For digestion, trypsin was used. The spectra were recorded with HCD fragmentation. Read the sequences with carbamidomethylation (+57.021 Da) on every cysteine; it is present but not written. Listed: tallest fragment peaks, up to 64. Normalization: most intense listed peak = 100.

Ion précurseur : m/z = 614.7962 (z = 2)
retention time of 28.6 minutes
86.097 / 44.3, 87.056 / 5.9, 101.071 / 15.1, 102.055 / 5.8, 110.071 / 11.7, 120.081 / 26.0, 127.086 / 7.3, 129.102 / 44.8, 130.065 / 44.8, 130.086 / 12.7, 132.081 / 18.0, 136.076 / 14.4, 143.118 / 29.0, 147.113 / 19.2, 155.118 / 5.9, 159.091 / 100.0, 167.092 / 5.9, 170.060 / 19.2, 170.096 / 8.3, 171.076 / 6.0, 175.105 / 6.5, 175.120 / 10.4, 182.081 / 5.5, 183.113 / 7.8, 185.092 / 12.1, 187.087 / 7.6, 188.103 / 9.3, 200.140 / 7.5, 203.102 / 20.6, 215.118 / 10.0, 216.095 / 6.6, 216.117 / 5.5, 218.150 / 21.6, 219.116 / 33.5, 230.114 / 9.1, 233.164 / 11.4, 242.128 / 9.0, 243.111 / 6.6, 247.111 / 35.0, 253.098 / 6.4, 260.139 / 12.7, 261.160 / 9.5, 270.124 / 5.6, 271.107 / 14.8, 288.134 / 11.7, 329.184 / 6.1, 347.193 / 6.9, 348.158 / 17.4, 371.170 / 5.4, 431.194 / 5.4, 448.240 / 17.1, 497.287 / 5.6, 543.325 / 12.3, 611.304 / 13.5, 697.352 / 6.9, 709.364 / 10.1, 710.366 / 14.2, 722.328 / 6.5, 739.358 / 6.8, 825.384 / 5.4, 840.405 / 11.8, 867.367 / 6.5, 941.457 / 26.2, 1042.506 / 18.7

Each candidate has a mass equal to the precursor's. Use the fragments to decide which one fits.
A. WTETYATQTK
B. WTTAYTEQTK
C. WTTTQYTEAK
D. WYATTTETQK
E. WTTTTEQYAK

Candidate C.

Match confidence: 99%
Fragment matches: 147.113 is y(1) | 218.150 is y(2) | 347.193 is y(3) | 448.240 is y(4) | 611.304 is y(5) | 739.358 is y(6) | 840.405 is y(7) | 941.457 is y(8) | 1042.506 is y(9) | 288.134 is b(2) | 129.102 is y(1)-H2O | 130.086 is y(1)-NH3 | 200.140 is y(2)-H2O | 329.184 is y(3)-H2O | 722.328 is y(6)-NH3 | 270.124 is b(2)-H2O | 371.170 is b(3)-H2O | 260.139 is a(2) | 101.071 is immonium Q | 102.055 is immonium E | 136.076 is immonium Y | 159.091 is immonium W